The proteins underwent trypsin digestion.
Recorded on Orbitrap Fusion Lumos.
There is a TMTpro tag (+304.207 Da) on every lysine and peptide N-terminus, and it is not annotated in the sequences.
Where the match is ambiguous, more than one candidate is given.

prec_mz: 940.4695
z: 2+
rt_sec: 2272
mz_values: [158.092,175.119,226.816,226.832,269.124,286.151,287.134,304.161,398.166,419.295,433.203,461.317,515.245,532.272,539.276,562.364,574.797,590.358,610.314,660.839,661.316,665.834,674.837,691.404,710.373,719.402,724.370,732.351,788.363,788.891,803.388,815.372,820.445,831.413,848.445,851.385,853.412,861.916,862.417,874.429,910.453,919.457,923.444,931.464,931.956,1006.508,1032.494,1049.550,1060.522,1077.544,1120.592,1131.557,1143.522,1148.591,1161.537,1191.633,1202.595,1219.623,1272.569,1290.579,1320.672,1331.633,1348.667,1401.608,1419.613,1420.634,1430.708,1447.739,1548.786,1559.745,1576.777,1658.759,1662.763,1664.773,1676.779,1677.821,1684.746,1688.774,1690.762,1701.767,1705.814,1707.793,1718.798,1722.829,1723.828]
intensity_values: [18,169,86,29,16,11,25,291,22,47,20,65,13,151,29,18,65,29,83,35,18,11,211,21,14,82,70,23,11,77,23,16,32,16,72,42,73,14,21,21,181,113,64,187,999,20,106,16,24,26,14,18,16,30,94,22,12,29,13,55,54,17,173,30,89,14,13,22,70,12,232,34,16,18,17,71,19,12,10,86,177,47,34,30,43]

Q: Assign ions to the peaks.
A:
175.12: y1 +R
304.16: y2 +E
433.20: y3 +E
532.27: y4 +V
661.32: y5 +E
732.35: y6 +A
803.39: y7 +A
874.43: y8 +A
1032.49: y10 +SA
1161.54: y11 +E
1290.58: y12 +E
1419.61: y13 +E
461.32: b1 +R
590.36: b2 +E
719.40: b3 +E
848.45: b4 +E
1006.51: b6 +SA
1077.54: b7 +A
539.28: b7^2
1148.59: b8 +A
574.80: b8^2
1219.62: b9 +A
610.31: b9^2
1348.67: b10 +E
674.84: b10^2
1447.74: b11 +V
724.37: b11^2
1576.78: b12 +E
788.89: b12^2
1705.81: b13 +E
853.41: b13^2
158.09: y1-NH3
286.15: y2-H2O
287.13: y2-NH3
515.25: y4-NH3
1143.52: y11-H2O
1272.57: y12-H2O
1401.61: y13-H2O
831.41: b4-NH3
1060.52: b7-NH3
1131.56: b8-NH3
1202.60: b9-NH3
1331.63: b10-NH3
665.83: b10-H2O^2
1430.71: b11-NH3
1559.75: b12-NH3
562.36: a2
691.40: a3
820.45: a4
1049.55: a7
1120.59: a8
1191.63: a9
1320.67: a10
1548.79: a12
1677.82: a13
931.46: precursor-H2O^2
931.96: precursor-NH3^2

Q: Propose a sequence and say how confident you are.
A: REEESAAAAEVEER 0.99

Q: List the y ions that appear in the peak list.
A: y1, y2, y3, y4, y5, y6, y7, y8, y10, y11, y12 and y13.

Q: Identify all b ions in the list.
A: b1, b2, b3, b4, b6, b7, b8, b9, b10, b11, b12 and b13.

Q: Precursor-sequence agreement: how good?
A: The deviation from the calculated m/z of 940.4695 is 0.0 ppm.